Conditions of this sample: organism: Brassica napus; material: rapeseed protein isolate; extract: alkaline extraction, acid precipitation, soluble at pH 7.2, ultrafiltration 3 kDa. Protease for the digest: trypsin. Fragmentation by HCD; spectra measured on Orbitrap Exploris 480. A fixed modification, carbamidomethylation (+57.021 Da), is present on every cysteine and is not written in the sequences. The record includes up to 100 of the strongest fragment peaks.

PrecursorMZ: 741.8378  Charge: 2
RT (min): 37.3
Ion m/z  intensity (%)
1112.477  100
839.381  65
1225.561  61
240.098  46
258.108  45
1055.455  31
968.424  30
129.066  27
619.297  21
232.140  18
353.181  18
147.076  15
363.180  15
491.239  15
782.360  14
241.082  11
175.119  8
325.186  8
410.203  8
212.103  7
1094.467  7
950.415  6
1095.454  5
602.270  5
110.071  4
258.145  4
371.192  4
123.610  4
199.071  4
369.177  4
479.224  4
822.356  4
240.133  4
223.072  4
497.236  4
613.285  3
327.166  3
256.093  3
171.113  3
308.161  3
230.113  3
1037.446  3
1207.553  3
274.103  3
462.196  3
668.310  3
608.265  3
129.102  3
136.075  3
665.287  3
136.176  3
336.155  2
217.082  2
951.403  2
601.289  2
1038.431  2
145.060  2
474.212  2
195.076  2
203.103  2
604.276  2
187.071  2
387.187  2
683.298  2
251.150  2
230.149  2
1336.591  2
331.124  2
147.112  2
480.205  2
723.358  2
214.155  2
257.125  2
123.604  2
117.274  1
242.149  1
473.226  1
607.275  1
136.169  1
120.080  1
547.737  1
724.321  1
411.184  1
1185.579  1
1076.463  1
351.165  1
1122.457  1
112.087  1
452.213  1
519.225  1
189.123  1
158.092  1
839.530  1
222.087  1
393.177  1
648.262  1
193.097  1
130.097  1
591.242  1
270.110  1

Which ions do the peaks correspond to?
y1+ = 175.12 | y2+ = 232.14 | y3+ = 363.18 | y4+ = 491.24 | y5+ = 619.30 | y6+ = 782.36 | y7+ = 839.38 | y8+ = 968.42 | y9+ = 1055.46 | y10+ = 1112.48 | y11+ = 1225.56 | y11++ = 613.29 | b2+ = 258.11 | b3+ = 371.19 | y1-NH3+ = 158.09 | y4-H2O+ = 473.23 | y4-NH3+ = 474.21 | y5-NH3+ = 602.27 | y7-NH3+ = 822.36 | y8-H2O+ = 950.42 | y8-NH3+ = 951.40 | y9-H2O+ = 1037.45 | y9-NH3+ = 1038.43 | y9-H2O++ = 519.23 | y10-H2O+ = 1094.47 | y10-NH3+ = 1095.45 | y10-H2O++ = 547.74 | y11-H2O+ = 1207.55 | y11-H2O++ = 604.28 | y12-NH3+ = 1336.59 | y12-H2O++ = 668.31 | b2-H2O+ = 240.10 | b2-NH3+ = 241.08 | b3-H2O+ = 353.18 | b4-H2O+ = 410.20 | b4-NH3+ = 411.18 | b5-H2O+ = 497.24 | b7-H2O+ = 683.30 | a2+ = 230.11 | int GS = 145.06 | int LG = 171.11 | int EG = 187.07 | int SE-H2O = 199.07 | int QL-CO = 214.16 | int SE = 217.08 | int LGS-H2O = 240.13 | int QL = 242.15 | int GSE-H2O = 256.09 | int QQ = 257.13 | int LGS = 258.15 | int GSE = 274.10 | int GSEG = 331.12 | int LGSE = 387.19 | immonium R-NH3 = 112.09 | immonium Y = 136.08

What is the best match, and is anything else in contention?
EQLGSEGYQQMGR [high, 99%]

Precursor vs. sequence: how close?
The m/z calculates to 741.8357, so the error is +2.8 ppm.

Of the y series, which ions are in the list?
y1, y2, y3, y4, y5, y6, y7, y8, y9, y10 and y11.

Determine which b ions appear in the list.
b2 and b3.